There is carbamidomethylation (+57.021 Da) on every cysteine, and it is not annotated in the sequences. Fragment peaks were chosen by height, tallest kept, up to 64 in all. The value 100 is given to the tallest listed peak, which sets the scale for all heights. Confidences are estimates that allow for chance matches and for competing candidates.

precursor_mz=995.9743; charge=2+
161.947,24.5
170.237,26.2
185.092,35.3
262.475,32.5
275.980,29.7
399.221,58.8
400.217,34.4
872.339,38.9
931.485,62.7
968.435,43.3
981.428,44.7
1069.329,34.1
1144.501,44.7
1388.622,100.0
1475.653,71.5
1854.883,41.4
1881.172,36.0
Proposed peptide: TTITVSPFYGEYDICPK
Confidence in the match: 90%
Chemical formula: C91H135N19O29S
Precursor error: -2.7 ppm
Share of listed intensity explained: 47%
Bonds covered: 4 of 16
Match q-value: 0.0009
Protein match: 1-acylglycerol-3-phosphate O-acyltransferase PNPLA3 (PNPLA3, Q9NST1)
Location: 180-196
Labelled peaks:
161.947,24.5 "n/a"
170.237,26.2 "n/a"
185.092,35.3 "b(2)-H2O"
262.475,32.5 "n/a"
275.980,29.7 "n/a"
399.221,58.8 "b(4)-H2O"
400.217,34.4 "n/a"
872.339,38.9 "n/a"
931.485,62.7 "n/a"
968.435,43.3 "n/a"
981.428,44.7 "y(8)"
1069.329,34.1 "n/a"
1144.501,44.7 "y(9)"
1388.622,100.0 "y(11)"
1475.653,71.5 "y(12)"
1854.883,41.4 "n/a"
1881.172,36.0 "n/a"

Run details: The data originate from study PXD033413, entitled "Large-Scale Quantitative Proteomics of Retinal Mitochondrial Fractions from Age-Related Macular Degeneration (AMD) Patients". Origin (species): Homo sapiens. Experimental condition: material: retinal pigment epithelium, organelle-enriched fraction; clinical group: no AMD (Minnesota Grading System stage 1). The digestion used trypsin. Recorded on Orbitrap Fusion Lumos.